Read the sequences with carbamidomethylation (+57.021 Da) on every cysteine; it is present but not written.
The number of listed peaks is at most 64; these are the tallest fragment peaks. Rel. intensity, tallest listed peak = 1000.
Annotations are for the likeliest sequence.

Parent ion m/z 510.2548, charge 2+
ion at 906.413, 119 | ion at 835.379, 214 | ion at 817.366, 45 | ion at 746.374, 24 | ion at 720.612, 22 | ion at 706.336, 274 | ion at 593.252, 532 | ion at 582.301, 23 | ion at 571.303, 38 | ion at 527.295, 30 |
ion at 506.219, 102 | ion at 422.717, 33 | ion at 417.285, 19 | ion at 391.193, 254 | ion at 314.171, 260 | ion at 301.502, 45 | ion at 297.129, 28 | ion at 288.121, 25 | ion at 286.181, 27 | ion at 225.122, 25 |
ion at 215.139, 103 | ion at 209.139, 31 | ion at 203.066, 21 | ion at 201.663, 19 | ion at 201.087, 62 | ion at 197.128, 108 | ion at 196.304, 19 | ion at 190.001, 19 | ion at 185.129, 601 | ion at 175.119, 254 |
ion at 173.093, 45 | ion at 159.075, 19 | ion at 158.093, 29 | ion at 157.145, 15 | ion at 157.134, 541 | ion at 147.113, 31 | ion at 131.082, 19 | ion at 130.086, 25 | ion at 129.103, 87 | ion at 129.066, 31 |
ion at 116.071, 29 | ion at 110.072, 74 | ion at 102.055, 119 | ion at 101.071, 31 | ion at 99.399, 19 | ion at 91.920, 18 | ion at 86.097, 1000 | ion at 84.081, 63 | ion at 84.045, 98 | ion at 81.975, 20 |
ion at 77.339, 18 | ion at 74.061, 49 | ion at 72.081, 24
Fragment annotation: y1 = 175.12 | y3 = 391.19 | y4 = 506.22 | y5 = 593.25 | y5²⁺ = 297.13 | y6 = 706.34 | y7 = 835.38 | y8 = 906.41 | b2 = 185.13 | b3 = 314.17 | y1-NH3 = 158.09 | y5-H2O²⁺ = 288.12 | y7-H2O = 817.37 | a2 = 157.13 | int. AE-CO = 173.09 | int. AE = 201.09 | int. SD = 203.07 | immonium T = 74.06 | immonium E-H2O = 84.05 | immonium L/I = 86.10 | immonium E = 102.06
Top candidate: LAEISDTDR
ID confidence: 99%
Close rivals: none
Mods: none; Calculated mass: 1018.4931 Da; Precursor mass error: +1.9 ppm; Stretches of unproven order: T7-D8

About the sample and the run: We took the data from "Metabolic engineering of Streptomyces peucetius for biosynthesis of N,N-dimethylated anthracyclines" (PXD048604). The biological source of the sample is Streptomyces peucetius subsp. caesius. The peptides result from digestion with trypsin. Setup: Q Exactive HF, HCD.